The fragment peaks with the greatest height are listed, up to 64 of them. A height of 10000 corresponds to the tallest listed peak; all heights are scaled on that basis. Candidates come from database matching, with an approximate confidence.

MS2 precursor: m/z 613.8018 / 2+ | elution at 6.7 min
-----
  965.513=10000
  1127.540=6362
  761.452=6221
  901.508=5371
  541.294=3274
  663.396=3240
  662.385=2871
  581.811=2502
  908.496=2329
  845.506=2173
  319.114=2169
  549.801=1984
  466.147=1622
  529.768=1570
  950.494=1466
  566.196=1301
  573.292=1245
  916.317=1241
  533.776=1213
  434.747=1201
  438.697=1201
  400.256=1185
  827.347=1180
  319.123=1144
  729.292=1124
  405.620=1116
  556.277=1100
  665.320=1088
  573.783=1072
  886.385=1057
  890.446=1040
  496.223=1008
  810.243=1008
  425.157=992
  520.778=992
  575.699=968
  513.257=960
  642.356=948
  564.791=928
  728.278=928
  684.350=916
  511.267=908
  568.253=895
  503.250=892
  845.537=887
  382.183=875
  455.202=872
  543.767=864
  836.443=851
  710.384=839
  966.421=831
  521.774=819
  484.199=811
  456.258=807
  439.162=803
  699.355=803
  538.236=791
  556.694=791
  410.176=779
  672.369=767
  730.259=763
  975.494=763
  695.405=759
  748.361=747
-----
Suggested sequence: NM[Oxidation]GM[Oxidation]VYVVGPK (prob. 99%)
Calculated monoisotopic mass: 1225.5835 Da
Precursor error: +4.5 ppm
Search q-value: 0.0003
Protein: DNA/RNA-binding protein Alba 4, putative (ALBA4, A0A122IT79)
Organism: Plasmodium berghei
Neutral mass: 1225.589 Da
Stretches of unproven order: N1-M2, V8-K11
Marked peaks:
m/z 400.256: y4
m/z 662.385: y6 +YV
m/z 761.452: y7 +V
m/z 908.496: y8 +M[Oxidation]
m/z 965.513: y9 +G
m/z 466.147: b4
m/z 728.278: b6 +VY
m/z 827.347: b7 +V
m/z 966.421: b9-NH3
m/z 410.176: internal-M[Oxidation]VY

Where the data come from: enzyme=trypsin.